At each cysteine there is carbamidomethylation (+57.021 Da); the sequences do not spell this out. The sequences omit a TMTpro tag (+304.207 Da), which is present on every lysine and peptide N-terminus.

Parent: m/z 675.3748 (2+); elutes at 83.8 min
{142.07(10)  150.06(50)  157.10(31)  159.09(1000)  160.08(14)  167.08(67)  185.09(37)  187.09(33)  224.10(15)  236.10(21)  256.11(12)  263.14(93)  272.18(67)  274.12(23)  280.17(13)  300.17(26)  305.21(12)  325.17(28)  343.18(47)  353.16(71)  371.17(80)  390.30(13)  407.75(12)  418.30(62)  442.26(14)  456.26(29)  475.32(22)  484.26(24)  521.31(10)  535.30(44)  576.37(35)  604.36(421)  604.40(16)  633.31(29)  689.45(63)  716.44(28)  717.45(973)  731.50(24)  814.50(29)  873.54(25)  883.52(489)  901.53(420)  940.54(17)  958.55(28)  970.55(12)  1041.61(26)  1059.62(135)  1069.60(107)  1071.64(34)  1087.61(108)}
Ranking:
- LGELPSWIM (99%)
Modified residues: only the fixed ones; Calculated monoisotopic mass: 1348.7385 Da; Error: -2.6 ppm; Explained intensity: 90%; Bonds covered: 8 of 8; From protein: ATP synthase F(0) complex subunit f, mitochondrial (Atp5mf, P56135); Protein positions: 17-25; Organism: Mus musculus; Residues the ladder does not order: none
Peak identities:
- 159.09: Imm-W
- 717.45: b4
- 883.52: b6-H2O
- 604.36: b3
- 901.53: b6
- 1059.62: a7
- 1087.61: b7
- 1069.60: b7-H2O
- 263.14: y2
- 371.17: internal PSW
- 353.16: internal PSW-H2O
- 272.18: internal WI-CO
- 167.08: internal PS-H2O
- 689.45: a4
- 418.30: b1
- 150.06: y1
- 185.09: internal PS
- 576.37: a3
- 157.10: internal PS-CO
- 633.31: y5
- 814.50: b5
- 300.17: internal WI
- 873.54: a6
- 484.26: internal LPSW
- 274.12: internal SW
- 475.32: b2
- 390.30: a1
- 256.11: internal SW-H2O
- 305.21: whole tag

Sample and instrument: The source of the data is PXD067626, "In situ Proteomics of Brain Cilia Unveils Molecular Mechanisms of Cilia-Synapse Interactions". Taxonomy: Mus musculus. Recorded for this sample: extract: streptavidin-enriched biotinylated proteins; fraction: fraction 8. Digestion of the proteins employed trypsin. Fragmentation mode: HCD.